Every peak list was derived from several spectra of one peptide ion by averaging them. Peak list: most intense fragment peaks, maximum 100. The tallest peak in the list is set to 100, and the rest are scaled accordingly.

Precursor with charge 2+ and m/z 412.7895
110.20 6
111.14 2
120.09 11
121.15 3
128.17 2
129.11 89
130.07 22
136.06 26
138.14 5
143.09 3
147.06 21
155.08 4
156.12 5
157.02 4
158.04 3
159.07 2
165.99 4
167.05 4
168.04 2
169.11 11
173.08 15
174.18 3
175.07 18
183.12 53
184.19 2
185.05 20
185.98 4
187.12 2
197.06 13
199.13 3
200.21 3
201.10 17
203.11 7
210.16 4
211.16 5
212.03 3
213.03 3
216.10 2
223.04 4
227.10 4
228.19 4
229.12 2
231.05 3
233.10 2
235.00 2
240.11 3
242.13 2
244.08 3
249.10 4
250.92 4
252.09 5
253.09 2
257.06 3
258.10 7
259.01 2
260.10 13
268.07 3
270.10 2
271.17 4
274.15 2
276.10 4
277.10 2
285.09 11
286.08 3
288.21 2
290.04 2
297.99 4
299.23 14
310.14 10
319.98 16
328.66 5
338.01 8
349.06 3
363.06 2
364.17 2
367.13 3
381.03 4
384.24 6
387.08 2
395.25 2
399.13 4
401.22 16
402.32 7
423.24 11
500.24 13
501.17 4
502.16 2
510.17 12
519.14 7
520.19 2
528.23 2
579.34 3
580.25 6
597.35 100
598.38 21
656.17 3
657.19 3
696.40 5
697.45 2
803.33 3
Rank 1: KVPVLLR
Probability: 0.99
PTMs: none; Formula: C39H73N11O8; Explained intensity: 26%; Backbone bonds with an ion: 6 of 6
Peak identities: 597.35: y5; 598.38: y5 M+1; 175.07: y1; 401.22: y3; 299.23: y5(2+); 500.24: y4; 211.16: b2-NH3; 696.40: y6; 228.19: b2; 501.17: y4 M+1; 210.16: b2-H2O; 288.21: y2; 697.45: y6 M+1; 270.10: y2-H2O

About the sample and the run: Sample: Zea mays. These are HCD spectra. Fragment masses are of low resolution, good to about 0.5 m/z.